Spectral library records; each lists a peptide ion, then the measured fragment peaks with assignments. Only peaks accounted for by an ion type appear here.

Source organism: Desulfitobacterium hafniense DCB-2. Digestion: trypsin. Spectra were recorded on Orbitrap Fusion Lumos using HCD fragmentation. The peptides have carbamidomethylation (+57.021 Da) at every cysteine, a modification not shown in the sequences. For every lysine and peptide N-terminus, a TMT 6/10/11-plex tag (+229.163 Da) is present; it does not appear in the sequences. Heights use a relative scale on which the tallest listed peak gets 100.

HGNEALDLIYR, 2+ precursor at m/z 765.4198
(110.072 16) "H immonium"
(136.076 30) "Y immonium"
(158.093 13) "y(1)-NH3"
(175.120 53) "y(1)"
(229.119 6) "int LD"
(230.171 100) "tag ion"
(300.157 8) "int ALD"
(301.116 7) "int GNE"
(321.157 33) "y(2)-NH3"
(338.184 15) "y(2)"
(339.236 20) "a(1)"
(342.204 5) "int LDL"
(367.231 27) "b(1)"
(369.692 29) "b(5)++"
(372.153 6) "int GNEA"
(424.254 6) "b(2)"
(426.235 5) "b(6)++"
(434.242 5) "y(3)-NH3"
(451.268 7) "y(3)"
(483.748 25) "b(7)++"
(538.297 14) "b(3)"
(564.353 97) "y(4)"
(639.344 8) "a(4)"
(662.353 5) "y(5)-NH3"
(667.339 20) "b(4)"
(679.380 8) "y(5)"
(710.381 5) "a(5)"
(738.376 25) "b(5)"
(792.464 5) "y(6)"
(851.462 7) "b(6)"
(863.501 21) "y(7)"
(949.462 4) "b(7)-NH3"
(966.488 79) "b(7)"
(992.544 6) "y(8)"
(1079.572 17) "b(8)"
(1106.587 7) "y(9)"
(1163.608 42) "y(10)"
(1192.648 4) "b(9)"
Confidence in the match: confident, 99%

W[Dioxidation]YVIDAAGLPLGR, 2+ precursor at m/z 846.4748
(136.076 8) "Y immonium"
(158.093 11) "y(1)-NH3"
(175.119 39) "y(1)"
(183.150 36) "int LP-CO"
(211.145 21) "int LP"
(215.115 9) "y(2)-NH3"
(229.119 5) "int ID"
(230.171 34) "tag ion"
(232.141 11) "y(2)"
(268.166 10) "int GLP"
(328.199 9) "y(3)-NH3"
(420.246 30) "a(1)"
(425.252 53) "y(4)-NH3"
(442.279 33) "y(4)"
(448.241 61) "b(1)"
(583.310 39) "a(2)"
(611.305 48) "b(2)"
(612.387 5) "y(6)"
(682.378 11) "a(3)"
(683.424 10) "y(7)"
(710.374 52) "b(3)"
(754.459 100) "y(8)"
(823.460 16) "b(4)"
(837.966 8) "parent-NH3++"
(869.487 18) "y(9)"
(938.485 63) "b(5)"
(939.489 75) "b(5) isotope"
(982.569 13) "y(10)"
(1009.522 15) "b(6)"
(1080.561 17) "b(7)"
(1081.559 20) "b(7) isotope"
(1081.641 14) "y(11)"
(1137.581 34) "b(8)"
(1244.700 9) "y(12)"
(1250.664 5) "b(9)"
Confidence in the match: probable, 90%